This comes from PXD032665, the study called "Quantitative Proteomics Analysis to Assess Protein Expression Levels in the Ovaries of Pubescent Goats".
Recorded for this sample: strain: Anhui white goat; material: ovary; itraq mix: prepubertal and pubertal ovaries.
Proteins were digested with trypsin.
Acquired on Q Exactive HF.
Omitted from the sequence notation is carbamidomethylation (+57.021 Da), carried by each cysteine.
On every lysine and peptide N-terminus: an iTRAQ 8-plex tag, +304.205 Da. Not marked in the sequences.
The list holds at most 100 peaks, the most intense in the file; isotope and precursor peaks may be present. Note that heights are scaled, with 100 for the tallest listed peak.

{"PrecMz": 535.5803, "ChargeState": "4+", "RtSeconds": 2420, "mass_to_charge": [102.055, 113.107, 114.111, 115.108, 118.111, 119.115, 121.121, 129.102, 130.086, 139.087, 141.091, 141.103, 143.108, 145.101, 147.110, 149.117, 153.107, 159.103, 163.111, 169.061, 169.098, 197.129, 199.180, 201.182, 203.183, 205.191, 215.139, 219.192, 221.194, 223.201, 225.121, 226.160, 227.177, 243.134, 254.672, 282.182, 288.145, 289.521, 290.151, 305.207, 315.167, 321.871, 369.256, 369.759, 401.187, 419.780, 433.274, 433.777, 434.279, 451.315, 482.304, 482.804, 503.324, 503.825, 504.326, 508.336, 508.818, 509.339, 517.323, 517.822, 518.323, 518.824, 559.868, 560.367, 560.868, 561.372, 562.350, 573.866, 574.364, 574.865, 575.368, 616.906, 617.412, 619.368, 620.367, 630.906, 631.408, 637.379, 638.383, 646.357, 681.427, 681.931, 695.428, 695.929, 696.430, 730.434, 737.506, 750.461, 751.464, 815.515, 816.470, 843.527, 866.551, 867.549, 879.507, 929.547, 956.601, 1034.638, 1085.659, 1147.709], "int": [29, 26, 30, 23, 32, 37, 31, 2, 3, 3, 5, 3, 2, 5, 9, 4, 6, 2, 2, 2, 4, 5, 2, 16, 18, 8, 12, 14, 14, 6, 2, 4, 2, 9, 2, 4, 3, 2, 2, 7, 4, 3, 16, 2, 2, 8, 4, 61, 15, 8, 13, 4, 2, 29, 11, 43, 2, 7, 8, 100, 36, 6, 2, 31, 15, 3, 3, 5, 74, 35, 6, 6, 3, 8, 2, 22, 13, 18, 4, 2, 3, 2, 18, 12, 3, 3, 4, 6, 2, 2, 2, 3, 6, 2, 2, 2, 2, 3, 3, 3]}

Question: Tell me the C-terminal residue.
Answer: The residue is lysine (K).

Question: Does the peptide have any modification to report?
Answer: No, none to report.

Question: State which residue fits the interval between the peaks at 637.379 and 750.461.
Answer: The separation is 113.082, consistent with leucine or isoleucine (L/I) at residue mass 113.084.

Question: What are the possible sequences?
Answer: {"KEPALLELEGK": "firm"}

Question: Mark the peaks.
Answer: y1 (451.315) | y1++ (226.160) | y2 (508.336) | y2++ (254.672) | y3 (637.379) | y4 (750.461) | y5 (879.507) | b1 (737.506) | b1++ (369.256) | b2 (866.551) | b2++ (433.777) | b3++ (482.304) | b4 (1034.638) | b4++ (517.822) | b5 (1147.709) | b5++ (574.364) | b6++ (630.906) | b7++ (695.428) | y3-H2O (619.368) | b4-H2O++ (508.818) | int PA-CO (141.103) | int PA (169.098) | int LE-CO (215.139) | int LE-H2O (225.121) | int LE (243.134) | Imm-E (102.055) | tag reporter (113.107) | tag reporter (114.111) | tag reporter (115.108) | tag reporter (118.111) | tag reporter (119.115) | tag reporter (121.121) | b1++ isotope (369.759) | b2++ isotope (434.279) | b3++ isotope (482.804) | y2 isotope (509.339) | b4++ isotope (518.323) | b4++ 2nd isotope (518.824) | b5++ isotope (574.865) | b5++ 2nd isotope (575.368) | y3-H2O isotope (620.367) | b6++ isotope (631.408) | y3 isotope (638.383) | b7++ isotope (695.929) | b7++ 2nd isotope (696.430) | y4 isotope (751.464) | b2 isotope (867.549)

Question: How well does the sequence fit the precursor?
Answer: The calculated m/z comes out at 535.5842, for an error of -7.4 ppm.

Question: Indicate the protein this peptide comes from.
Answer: Adenylyl cyclase-associated protein (CAP1, A0A452FHV8), residues 314 to 324.